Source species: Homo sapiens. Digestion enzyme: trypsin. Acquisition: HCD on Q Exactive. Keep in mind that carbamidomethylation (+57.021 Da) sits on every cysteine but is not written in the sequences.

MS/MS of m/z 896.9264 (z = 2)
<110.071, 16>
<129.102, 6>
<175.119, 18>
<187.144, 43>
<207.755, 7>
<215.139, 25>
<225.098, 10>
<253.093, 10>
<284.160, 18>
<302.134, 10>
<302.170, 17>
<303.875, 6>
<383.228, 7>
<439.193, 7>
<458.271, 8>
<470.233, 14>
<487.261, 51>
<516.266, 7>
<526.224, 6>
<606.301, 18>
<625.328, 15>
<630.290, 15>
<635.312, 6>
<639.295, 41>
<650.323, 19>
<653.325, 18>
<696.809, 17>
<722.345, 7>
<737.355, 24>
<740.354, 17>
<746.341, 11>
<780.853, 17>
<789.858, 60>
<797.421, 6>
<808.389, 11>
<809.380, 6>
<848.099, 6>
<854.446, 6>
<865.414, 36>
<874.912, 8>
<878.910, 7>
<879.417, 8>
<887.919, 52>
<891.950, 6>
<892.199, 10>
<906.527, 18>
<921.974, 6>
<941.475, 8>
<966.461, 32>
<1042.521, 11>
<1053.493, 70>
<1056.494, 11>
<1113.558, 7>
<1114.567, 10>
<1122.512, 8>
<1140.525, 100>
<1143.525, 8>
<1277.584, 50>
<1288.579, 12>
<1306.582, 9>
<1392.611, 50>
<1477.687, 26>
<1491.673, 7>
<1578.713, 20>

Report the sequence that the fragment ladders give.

Precursor m/z 896.9264 at 2+ works out to 1791.838 Da neutral mass.

Reading the y ions from the C-terminus, with water plus a proton (19.018) as the start:
y1 175.119: +156.101 = R
y(n) 487.261: +312.142 = a gap of unknown composition
y(n) 650.323: +163.062 = Y
y(n) 737.355: +87.032 = S
y(n) 808.389: +71.034 = A
y(n) 865.414: +57.025 = G
y(n) 966.461: +101.047 = T
y(n) 1053.493: +87.032 = S
y(n) 1140.525: +87.032 = S
y(n) 1277.584: +137.059 = H
y(n) 1392.611: +115.027 = D
y(n) 1491.673: +99.062 = V
y(n) 1578.713: +87.040 = S
The last y ion falls 214.13 short of MH+, which corresponds to possibly L/I + T (order not shown)

b-ion ladder, read starting at the N-terminus, from a single proton (1.007):
b2 215.139: +214.132 = possibly L/I + T (order not shown)
b3 302.170: +87.031 = S
b5 516.266: +214.096 = possibly D + V (order not shown)
b6 653.325: +137.059 = H
b7 740.354: +87.029 = S
b(n) 1056.494: +316.140 = possibly C(+57.02) + R (order not shown)
b(n) 1143.525: +87.031 = S
b(n) 1306.582: +163.057 = Y

What the steps support is (214.132 Da)SVDHSSTGASY(312.142 Da)R; they leave the rest open.

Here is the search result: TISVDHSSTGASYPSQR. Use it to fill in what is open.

214.132 = TI (calculated 214.132)
312.142 = PSQ (calculated 312.143)
Whole peptide: calculated 1791.839 Da, measured 1791.838.

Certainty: secure
Labelled peaks: y1 at 175.119, y4 at 487.261, y5 at 650.323, y6 at 737.355, y7 at 808.389, y8 at 865.414, y9 at 966.461, y10 at 1053.493, y11 at 1140.525, y12 at 1277.584, y12²⁺ at 639.295, y13 at 1392.611, y13²⁺ at 696.809, y14 at 1491.673, y14²⁺ at 746.341, y15 at 1578.713, y15²⁺ at 789.858, b2 at 215.139, b3 at 302.170, b5 at 516.266, b6 at 653.325, b7 at 740.354, b11 at 1056.494, b12 at 1143.525, b13 at 1306.582, y4-NH3 at 470.233, y11-H2O at 1122.512, y12-H2O²⁺ at 630.290, y15-H2O²⁺ at 780.853, b3-H2O at 284.160, b4-H2O at 383.228, b6-H2O at 635.312, b7-H2O at 722.345, b8-H2O at 809.380, b13-H2O at 1288.579, a2 at 187.144, a6 at 625.328, parent-H2O²⁺ at 887.919, HS internal at 225.098, DH internal at 253.093, SVD internal at 302.134, SVDH internal at 439.193, immonium H at 110.071